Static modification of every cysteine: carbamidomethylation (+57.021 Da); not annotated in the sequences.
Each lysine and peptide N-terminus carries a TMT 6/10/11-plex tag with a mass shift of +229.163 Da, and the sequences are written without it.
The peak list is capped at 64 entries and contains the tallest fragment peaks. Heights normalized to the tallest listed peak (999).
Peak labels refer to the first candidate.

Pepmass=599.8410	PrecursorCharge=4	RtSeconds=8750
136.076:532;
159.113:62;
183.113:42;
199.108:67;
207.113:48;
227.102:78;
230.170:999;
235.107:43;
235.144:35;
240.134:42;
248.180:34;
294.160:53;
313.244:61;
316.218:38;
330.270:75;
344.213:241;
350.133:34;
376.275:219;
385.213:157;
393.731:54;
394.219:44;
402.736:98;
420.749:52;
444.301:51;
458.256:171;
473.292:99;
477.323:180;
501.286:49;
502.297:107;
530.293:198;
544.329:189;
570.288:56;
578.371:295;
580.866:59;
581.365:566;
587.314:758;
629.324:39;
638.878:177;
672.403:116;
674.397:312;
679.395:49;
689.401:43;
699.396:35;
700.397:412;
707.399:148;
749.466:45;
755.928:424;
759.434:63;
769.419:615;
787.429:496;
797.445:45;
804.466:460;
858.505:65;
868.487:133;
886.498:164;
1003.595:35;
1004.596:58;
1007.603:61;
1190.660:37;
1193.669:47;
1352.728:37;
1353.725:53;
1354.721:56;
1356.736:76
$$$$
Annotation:
136.076,immonium Y
199.108,internal PE-CO
207.113,internal YA-CO
227.102,internal PE
230.170,cleaved tag
235.107,internal YA
316.218,a1
344.213,b1
350.133,internal YAD
376.275,y1
393.731,y5-H2O 2+
394.219,y5-NH3 2+
402.736,y5 2+
473.292,internal DK
477.323,y2
502.297,a2
530.293,b2
544.329,internal ADK
570.288,b3-NH3
578.371,y3
581.365,y6 2+
587.314,b3
638.878,y7 2+
672.403,a4
674.397,y8 2+
689.401,y4-H2O
700.397,b4
755.928,y9 2+
759.434,a5
769.419,b5-H2O
787.429,b5
804.466,y5
858.505,a6
868.487,b6-H2O
886.498,b6
Best hit: NWGLSVYADKPETTK, 99%
Monoisotopic mass: 2395.3356 Da
Precursor error: -0.3 ppm
Share of listed intensity explained: 83%
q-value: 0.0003
Source protein: Alpha-1-acid glycoprotein 1 (ORM1, P02763)
Taxon: Homo sapiens
Measured neutral mass: 2395.335 Da

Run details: Taxon: Homo sapiens. Experimental condition: material: lung tissue; clinical group: never-smoker lung adenocarcinoma without EGFR or ALK alteration; extract: tryptic peptides, high-pH reversed-phase fraction, global proteome; fraction: 14. Cleaved with trypsin. Acquisition: HCD on Q Exactive.